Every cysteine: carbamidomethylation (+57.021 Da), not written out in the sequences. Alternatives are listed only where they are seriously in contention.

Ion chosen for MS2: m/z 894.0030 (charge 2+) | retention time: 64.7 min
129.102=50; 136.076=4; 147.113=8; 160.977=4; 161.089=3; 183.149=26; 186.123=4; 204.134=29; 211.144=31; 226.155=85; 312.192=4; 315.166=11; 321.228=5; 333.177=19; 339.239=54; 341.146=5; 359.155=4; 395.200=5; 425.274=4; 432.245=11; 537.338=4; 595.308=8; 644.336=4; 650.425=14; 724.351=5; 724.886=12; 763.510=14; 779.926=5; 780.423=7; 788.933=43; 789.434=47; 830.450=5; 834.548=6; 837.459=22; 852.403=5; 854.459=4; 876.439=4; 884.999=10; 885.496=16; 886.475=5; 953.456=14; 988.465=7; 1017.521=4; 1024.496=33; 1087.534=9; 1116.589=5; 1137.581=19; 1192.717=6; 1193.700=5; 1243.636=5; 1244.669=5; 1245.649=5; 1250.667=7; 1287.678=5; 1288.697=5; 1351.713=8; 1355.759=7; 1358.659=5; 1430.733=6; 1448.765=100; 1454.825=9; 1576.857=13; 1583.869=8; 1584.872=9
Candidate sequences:
- LPKPTLIATQEYVEGK | confident, 99%
Chemical formula: C82H135N19O25 | Theoretical neutral mass: 1785.9877 Da | Error: +2.1 ppm | Bond coverage: 15 of 15 | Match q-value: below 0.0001 | Order not fixed by the main ion series: none
Identified fragments:
129.102  y_1-H2O
136.076  imm Y
147.113  y_1
183.149  a_2
186.123  y_2-H2O
204.134  y_2
211.144  b_2
226.155  int(PK)
312.192  int(PTL)
315.166  y_3-H2O
321.228  b_3-H2O
333.177  y_3
339.239  b_3
341.146  int(TQE-H2O)
359.155  int(TQE)
425.274  int(PTLI)
432.245  y_4
537.338  b_5
595.308  y_5
650.425  b_6
724.351  y_6
724.886  y_13++
763.510  b_7
779.926  y_14-H2O++
780.423  y_14-NH3++
788.933  y_14++
789.434  y_14++ isotope
834.548  b_8
837.459  y_15++
852.403  y_7
884.999  p-H2O++
885.496  p-NH3++
953.456  y_8
1024.496  y_9
1137.581  y_10
1250.667  y_11
1351.713  y_12
1355.759  b_12
1448.765  y_13
1454.825  b_13
1576.857  y_14
1583.869  b_14
1584.872  b_14 isotope

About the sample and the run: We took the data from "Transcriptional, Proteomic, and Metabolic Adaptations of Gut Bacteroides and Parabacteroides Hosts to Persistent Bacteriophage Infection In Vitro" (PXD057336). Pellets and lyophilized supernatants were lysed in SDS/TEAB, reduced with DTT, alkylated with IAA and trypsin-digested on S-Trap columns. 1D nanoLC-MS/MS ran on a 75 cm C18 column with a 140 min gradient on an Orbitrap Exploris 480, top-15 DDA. Proteolysis: trypsin. Instrument = Orbitrap Exploris 480; fragmentation = HCD.